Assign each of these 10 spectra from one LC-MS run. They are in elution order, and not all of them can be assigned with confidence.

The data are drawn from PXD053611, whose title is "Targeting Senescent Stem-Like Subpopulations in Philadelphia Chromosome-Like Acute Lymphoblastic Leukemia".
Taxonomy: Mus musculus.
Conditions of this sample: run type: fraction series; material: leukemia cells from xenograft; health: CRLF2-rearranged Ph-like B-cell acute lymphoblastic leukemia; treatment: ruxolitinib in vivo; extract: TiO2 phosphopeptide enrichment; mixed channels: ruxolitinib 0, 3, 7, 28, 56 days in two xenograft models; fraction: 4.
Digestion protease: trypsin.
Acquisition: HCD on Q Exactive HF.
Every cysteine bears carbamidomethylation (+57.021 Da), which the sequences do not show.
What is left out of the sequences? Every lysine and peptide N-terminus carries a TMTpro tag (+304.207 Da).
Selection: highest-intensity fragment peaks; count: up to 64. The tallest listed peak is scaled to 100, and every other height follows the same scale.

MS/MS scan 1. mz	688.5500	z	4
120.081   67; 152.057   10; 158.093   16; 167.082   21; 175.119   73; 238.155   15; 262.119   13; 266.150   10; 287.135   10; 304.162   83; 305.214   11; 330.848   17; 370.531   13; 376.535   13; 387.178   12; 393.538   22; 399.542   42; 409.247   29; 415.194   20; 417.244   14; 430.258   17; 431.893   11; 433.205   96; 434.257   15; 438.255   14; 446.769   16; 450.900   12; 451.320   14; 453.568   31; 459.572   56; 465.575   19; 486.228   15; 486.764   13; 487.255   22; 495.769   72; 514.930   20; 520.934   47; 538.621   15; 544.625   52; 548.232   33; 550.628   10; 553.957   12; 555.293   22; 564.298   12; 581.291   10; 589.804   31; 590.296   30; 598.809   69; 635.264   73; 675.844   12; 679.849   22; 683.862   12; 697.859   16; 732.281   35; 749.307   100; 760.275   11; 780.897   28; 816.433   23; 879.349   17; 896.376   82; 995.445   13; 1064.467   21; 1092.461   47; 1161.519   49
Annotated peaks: y1 +R = 175.119, y2 +E = 304.162, y3 +E = 433.205, y4 +D = 548.232, y5 +S = 635.264, y6 +N = 749.307, y7 +F = 896.376, y8 +V = 995.445, b1 +E = 434.257, b4^2+ +RER = 438.255, b5^2+ +D = 495.769, b5^3+ = 330.848, b6^2+ +H = 564.298, b6^3+ = 376.535, y1-NH3 = 158.093, y2-NH3 = 287.135, y3-H2O = 415.194, y6-NH3 = 732.281, y7-NH3 = 879.349, y9-H3PO4 = 1064.467, y10-H3PO4 = 1161.519, b5-H2O^2+ = 486.764, b5-NH3^2+ = 487.255, b6-H2O^2+ = 555.293, b7-H3PO4^2+ = 598.809, b9-H3PO4^2+ = 697.859, internal-FN = 262.119, F immonium = 120.081, intact tag = 305.214
Possible peptides:
  ERERDHS[Phospho]PTPS[Phospho]VFNSDEER [fairly high, 95%]
Matched intensity: 59%; Bonds covered: 12 of 18; From protein: Pre-mRNA 3'-end-processing factor FIP1 (Fip1l1, Q9D824); Taxon: Mus musculus; Order not fixed by the main ion series: R2-R4, S7-S11

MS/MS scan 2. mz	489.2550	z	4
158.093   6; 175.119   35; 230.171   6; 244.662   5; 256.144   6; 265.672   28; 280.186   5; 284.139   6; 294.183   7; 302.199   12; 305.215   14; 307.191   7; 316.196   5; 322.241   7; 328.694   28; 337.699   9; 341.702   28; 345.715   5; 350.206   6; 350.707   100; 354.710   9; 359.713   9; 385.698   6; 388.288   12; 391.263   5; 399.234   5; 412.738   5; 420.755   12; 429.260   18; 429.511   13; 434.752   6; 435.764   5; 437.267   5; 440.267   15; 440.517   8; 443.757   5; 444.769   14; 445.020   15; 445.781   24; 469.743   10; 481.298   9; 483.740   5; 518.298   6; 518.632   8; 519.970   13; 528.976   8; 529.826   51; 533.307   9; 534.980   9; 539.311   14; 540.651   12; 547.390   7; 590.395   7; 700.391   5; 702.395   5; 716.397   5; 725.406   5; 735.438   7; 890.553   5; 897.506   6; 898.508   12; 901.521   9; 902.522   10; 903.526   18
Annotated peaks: y1 +R = 175.119, y4 +PWK = 890.553, y4^2+ = 445.781, y5^2+ +A = 481.298, y6^2+ +P = 529.826, y1-NH3 = 158.093, y2-NH3 = 590.395, y4-NH3^2+ = 437.267, b2-H3PO4^2+ = 265.672, b3-H3PO4^2+ = 316.196, b6-H3PO4^2+ = 483.740, intact tag = 305.215
Possible peptides:
  S[Phospho]RTS[Phospho]PAPWKR [fairly high, 95%]
Matched intensity: 25%; Bonds covered: 4 of 9; From protein: Serine/arginine repetitive matrix protein 2 (Srrm2, Q8BTI8); Taxon: Mus musculus; Order not fixed by the main ion series: S1-S4, P7-K9

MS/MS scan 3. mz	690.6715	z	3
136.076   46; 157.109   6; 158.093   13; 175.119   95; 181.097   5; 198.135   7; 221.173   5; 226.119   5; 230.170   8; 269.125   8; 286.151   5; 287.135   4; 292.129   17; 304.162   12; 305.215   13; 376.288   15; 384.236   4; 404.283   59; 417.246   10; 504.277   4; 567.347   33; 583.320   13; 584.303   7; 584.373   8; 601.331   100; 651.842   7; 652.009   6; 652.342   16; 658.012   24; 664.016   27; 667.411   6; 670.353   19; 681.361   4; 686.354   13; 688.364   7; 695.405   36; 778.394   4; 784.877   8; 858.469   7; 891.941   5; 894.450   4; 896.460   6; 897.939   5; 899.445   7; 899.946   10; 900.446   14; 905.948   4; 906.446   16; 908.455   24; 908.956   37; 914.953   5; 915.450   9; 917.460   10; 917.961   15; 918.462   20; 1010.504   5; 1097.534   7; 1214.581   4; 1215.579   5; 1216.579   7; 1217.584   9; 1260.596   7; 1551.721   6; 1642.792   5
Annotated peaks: y1 +R = 175.119, y2 +E = 304.162, y3 +L = 417.246, y4 +S = 504.277, y5 +P = 601.331, b1 +V = 404.283, b2 +Y = 567.347, b3 +Q = 695.405, b4 +Y = 858.469, b8^2+ = 651.842, y1-H2O = 157.109, y1-NH3 = 158.093, y2-H2O = 286.151, y2-NH3 = 287.135, y5-H2O = 583.320, y5-NH3 = 584.303, y6-H3PO4 = 670.353, y13-H3PO4^2+ = 784.877, b9-H3PO4^2+ = 686.354, b11-H3PO4^2+ = 778.394, a1 = 376.288, a3 = 667.411, precursor-H3PO4^3+ = 658.012, internal-YQ = 292.129, Y immonium = 136.076, intact tag = 305.215
Possible peptides:
  VYQYSNSRS[Phospho]PSLER [fairly high, 95%]
Matched intensity: 62%; Bonds covered: 10 of 13; From protein: Zinc finger E-box-binding homeobox 2 (Zeb2, Q9R0G7); Taxon: Mus musculus; Order not fixed by the main ion series: S5-R8

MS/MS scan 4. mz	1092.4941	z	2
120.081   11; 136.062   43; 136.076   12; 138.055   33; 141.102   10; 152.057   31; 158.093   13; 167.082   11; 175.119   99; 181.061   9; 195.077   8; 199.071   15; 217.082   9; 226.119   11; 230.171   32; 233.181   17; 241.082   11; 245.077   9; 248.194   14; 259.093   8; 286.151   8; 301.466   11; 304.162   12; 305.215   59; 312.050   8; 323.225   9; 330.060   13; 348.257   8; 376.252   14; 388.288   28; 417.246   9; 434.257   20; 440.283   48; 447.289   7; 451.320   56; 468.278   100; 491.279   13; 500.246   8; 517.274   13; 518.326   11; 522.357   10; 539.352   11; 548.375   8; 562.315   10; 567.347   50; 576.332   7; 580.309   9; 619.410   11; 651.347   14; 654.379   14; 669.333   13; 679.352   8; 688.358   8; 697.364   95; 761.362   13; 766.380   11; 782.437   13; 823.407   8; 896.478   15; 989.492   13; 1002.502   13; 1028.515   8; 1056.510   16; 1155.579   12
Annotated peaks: y1 +R = 175.119, y4 +NID = 517.274, y6 +PM[Oxidation] = 761.362, b1 +Y = 468.278, b2 +V = 567.347, b3 +S = 654.379, b4 +Q = 782.437, b5 +N = 896.478, b6 +C = 1056.510, b7 +V = 1155.579, y1-NH3 = 158.093, y4-NH3 = 500.246, y6-CH4SO = 697.364, a1 = 440.283, a2 = 539.352, a6 = 1028.515, Y immonium = 136.076, intact tag = 305.215
Possible peptides:
  YVSQNCVTS[Phospho]PM[Oxidation]NIDR [fairly high, 95%]
  YVSQNCVT[Phospho]SPM[Oxidation]NIDR [very low, 5%]
Positional isomers that this scan does not fully resolve.
Matched intensity: 48%; Bonds covered: 10 of 14; From protein: Histone-lysine N-methyltransferase EHMT1 (Ehmt1, Q5DW34); Taxon: Mus musculus; Order not fixed by the main ion series: T8-S9, P10-M11, N12-D14

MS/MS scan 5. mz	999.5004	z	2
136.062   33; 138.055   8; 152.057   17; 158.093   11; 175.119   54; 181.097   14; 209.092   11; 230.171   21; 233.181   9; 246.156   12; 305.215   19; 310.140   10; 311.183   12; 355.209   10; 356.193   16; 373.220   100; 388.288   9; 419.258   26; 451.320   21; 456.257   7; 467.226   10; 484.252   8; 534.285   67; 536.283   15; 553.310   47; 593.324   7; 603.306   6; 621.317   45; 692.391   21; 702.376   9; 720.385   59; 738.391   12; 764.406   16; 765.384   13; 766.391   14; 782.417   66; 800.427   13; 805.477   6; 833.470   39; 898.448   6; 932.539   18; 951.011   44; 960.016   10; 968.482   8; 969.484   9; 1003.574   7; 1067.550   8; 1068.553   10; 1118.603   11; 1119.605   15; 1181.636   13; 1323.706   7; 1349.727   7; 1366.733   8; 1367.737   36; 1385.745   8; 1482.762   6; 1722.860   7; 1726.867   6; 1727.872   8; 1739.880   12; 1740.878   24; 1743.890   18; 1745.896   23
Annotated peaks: y1 +R = 175.119, y3 +PT = 373.220, b1 +N = 419.258, b2 +D = 534.285, b3 +S = 621.317, b4 +V = 720.385, b5 +I = 833.470, b6 +V = 932.539, b7 +A = 1003.574, b8 +D = 1118.603, y1-NH3 = 158.093, y3-H2O = 355.209, y3-NH3 = 356.193, y4-H3PO4 = 456.257, y5-H3PO4 = 553.310, y7-H3PO4 = 782.417, y9-H3PO4 = 968.482, y10-H3PO4 = 1067.550, y13-H3PO4 = 1366.733, b3-H2O = 603.306, b4-H2O = 702.376, a3 = 593.324, a4 = 692.391, a5 = 805.477, intact tag = 305.215, y9-H3PO4 M+1 = 969.484, y10-H3PO4 M+1 = 1068.553
Possible peptides:
  NDSVIVADQTPT[Phospho]PTR [high, 98%]
Matched intensity: 57%; Bonds covered: 10 of 14; Order not fixed by the main ion series: Q9-T12, P13-T14

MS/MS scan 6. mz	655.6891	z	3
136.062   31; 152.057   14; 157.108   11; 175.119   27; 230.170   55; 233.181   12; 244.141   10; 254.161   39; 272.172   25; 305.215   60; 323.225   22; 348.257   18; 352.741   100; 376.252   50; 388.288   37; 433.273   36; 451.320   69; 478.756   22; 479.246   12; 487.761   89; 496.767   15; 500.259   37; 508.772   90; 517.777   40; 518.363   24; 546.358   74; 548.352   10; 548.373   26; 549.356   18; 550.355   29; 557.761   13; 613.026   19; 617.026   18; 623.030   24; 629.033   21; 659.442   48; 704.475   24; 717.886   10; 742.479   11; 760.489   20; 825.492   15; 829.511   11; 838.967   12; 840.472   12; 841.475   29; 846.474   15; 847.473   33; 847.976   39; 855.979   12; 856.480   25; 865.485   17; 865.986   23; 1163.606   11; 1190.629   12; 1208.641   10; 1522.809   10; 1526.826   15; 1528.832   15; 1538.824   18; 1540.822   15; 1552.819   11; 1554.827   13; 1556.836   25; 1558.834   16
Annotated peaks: y1 +K = 451.320, y3 +PR = 704.475, y3^2+ = 352.741, b1 +A = 376.252, b2 +G = 433.273, b3 +L = 546.358, b4 +L = 659.442, b5 +T = 760.489, y8-H3PO4 = 1208.641, b5-H2O = 742.479, b6-H2O = 829.511, b9-H3PO4 = 1163.606, a1 = 348.257, a3 = 518.363, precursor-H3PO4^3+ = 623.030, intact tag = 305.215
Possible peptides:
  AGLLTSCSS[Phospho]PRK [fairly high, 90%]
  AGLLTSCS[Phospho]SPRK [very low, 5%]
Positional isomers that this scan does not fully resolve.
Matched intensity: 34%; Bonds covered: 7 of 11; From protein: Breast cancer type 1 susceptibility protein homolog (Brca1, P48754); Taxon: Mus musculus; Order not fixed by the main ion series: S6-S9, P10-R11

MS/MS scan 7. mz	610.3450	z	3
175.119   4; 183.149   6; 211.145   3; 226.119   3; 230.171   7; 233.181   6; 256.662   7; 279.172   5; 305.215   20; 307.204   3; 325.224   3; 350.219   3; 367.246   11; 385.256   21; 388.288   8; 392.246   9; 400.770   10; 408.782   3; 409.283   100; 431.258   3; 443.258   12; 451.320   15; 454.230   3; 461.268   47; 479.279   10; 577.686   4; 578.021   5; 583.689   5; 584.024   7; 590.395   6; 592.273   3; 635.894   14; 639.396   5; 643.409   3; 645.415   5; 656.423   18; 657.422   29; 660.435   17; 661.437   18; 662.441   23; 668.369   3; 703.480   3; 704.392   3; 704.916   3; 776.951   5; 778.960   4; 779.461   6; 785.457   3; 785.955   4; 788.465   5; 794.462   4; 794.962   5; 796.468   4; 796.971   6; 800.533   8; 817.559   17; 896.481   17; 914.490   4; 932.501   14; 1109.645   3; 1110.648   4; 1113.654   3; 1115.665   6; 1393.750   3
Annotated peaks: y1 +K = 451.320, y4 +PLR = 817.559, y4^2+ = 409.283, y8^2+ = 635.894, b1 +S = 392.246, y2-NH3 = 590.395, y3-NH3 = 703.480, y4-NH3 = 800.533, y4-NH3^2+ = 400.770, b2-H3PO4 = 461.268, b6-H3PO4 = 914.490, precursor-H3PO4^3+ = 577.686, internal-PLR = 367.246, internal-PQLD = 454.230, intact tag = 305.215, precursor-H3PO4^3+ M+1 = 578.021
Possible peptides:
  SS[Phospho]PQLDPLRK [fairly high, 90%]
Matched intensity: 44%; Bonds covered: 4 of 9; From protein: Protein LSM14 homolog A (Lsm14a, Q8K2F8); Taxon: Mus musculus; Order not fixed by the main ion series: P3-D6, P7-R9

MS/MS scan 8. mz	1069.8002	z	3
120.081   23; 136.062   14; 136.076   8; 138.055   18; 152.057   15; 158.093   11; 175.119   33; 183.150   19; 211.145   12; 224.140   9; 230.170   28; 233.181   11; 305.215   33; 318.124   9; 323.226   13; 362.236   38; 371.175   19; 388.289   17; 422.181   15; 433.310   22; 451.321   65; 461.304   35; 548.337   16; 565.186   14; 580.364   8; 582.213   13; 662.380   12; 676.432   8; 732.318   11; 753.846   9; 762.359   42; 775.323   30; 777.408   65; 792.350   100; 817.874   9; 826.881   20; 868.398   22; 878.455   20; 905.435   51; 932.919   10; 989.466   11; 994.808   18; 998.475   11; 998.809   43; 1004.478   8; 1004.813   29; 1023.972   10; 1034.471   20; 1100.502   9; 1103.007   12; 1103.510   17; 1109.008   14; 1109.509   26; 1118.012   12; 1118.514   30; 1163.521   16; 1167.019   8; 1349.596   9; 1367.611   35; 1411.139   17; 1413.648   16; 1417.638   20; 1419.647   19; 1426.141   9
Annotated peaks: y1 +R = 175.119, y3 +SC = 422.181, y4 +C = 582.213, y6 +PL = 792.350, y7 +L = 905.435, y8 +E = 1034.471, y9 +E = 1163.521, y11 +GF = 1367.611, y12^2+ +R = 762.359, y13^2+ +E = 826.881, b1 +G = 362.236, b2 +V = 461.304, b3 +S = 548.337, b4 +N = 662.380, b5 +D = 777.408, b6 +T = 878.455, y1-NH3 = 158.093, y2-NH3 = 318.124, y4-NH3 = 565.186, y6-NH3 = 775.323, y11-H2O = 1349.596, y12-NH3^2+ = 753.846, y13-H2O^2+ = 817.874, y14-H3PO4^2+ = 868.398, y15-H3PO4^2+ = 932.919, y16-H3PO4^2+ = 989.466, a2 = 433.310, internal-LP-CO = 183.150, internal-LP = 211.145, internal-PLC = 371.175, F immonium = 120.081, intact tag = 305.215
Possible peptides:
  GVSNDTS[Phospho]SLET[Phospho]ERGFEELPLCSCR [low, 50%]
  GVSNDTSS[Phospho]LET[Phospho]ERGFEELPLCSCR [low, 45%]
Positional isomers that this scan does not fully resolve.
From protein: Histone-lysine N-methyltransferase EHMT2 (Ehmt2, Q9Z148); Taxon: Mus musculus

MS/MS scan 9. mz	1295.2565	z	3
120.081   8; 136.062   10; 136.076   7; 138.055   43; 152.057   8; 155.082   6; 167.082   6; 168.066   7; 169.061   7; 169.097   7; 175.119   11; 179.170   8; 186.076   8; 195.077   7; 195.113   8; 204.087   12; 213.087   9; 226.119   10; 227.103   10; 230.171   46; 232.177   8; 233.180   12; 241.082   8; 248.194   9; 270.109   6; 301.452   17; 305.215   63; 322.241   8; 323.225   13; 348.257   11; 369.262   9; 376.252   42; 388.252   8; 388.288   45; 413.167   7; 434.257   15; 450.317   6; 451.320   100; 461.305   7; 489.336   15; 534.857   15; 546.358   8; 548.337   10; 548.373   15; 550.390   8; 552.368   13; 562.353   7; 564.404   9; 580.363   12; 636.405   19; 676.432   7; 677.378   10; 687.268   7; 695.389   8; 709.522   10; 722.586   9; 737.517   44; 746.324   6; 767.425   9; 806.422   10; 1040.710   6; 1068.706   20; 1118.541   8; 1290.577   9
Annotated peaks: y1 +K = 451.320, y2 +T = 552.368, b1 +A = 376.252, b2 +L = 489.336, b3 +F = 636.405, b4 +K = 1068.706, b4^2+ = 534.857, a1 = 348.257, a4 = 1040.710, F immonium = 120.081, intact tag = 305.215
Possible peptides:
  ALFKPPEDSQDDESDS[Phospho]DAEEEQT[Phospho]TK [very low, 30%]
  ALFKPPEDSQDDES[Phospho]DSDAEEEQT[Phospho]TK [very low, 20%]
  ALFKPPEDS[Phospho]QDDESDSDAEEEQT[Phospho]TK [very low, 20%]
  ALFKPPEDS[Phospho]QDDESDS[Phospho]DAEEEQTTK [very low, 5%]
Positional isomers that this scan does not fully resolve.

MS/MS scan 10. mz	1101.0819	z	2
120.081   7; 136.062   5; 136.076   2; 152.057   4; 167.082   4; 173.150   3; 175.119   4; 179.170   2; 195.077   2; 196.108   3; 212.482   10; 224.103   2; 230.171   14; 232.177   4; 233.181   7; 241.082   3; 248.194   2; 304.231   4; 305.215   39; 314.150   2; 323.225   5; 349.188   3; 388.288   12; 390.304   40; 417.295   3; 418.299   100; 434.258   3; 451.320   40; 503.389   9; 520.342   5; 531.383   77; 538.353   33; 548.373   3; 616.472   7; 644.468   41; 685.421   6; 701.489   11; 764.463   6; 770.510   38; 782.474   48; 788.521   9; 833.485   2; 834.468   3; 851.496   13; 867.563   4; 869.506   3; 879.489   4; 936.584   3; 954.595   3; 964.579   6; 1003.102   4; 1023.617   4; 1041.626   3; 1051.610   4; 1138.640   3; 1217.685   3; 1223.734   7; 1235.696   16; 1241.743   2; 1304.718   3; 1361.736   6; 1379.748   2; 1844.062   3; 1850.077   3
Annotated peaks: y1 +K = 451.320, y2 +S = 538.353, y3 +F = 685.421, y4 +P = 782.474, b1 +L = 418.299, b2 +L = 531.383, b3 +L = 644.468, b4 +G = 701.489, y2-H2O = 520.342, y4-H2O = 764.463, y5-H3PO4 = 851.496, y6-H3PO4 = 964.579, y7-H3PO4 = 1051.610, y8-H3PO4 = 1138.640, y9-H3PO4 = 1235.696, b5-H3PO4 = 770.510, b6-H3PO4 = 867.563, b7-H3PO4 = 954.595, b8-H3PO4 = 1041.626, a1 = 390.304, a2 = 503.389, a3 = 616.472, F immonium = 120.081, intact tag = 305.215
Possible peptides:
  LLLGS[Phospho]PSSLS[Phospho]PFSK [high, 98%]
Matched intensity: 77%; Bonds covered: 8 of 13; From protein: BCL11 transcription factor A (Bcl11a, Q9QYE3); Taxon: Mus musculus; Order not fixed by the main ion series: S5-S10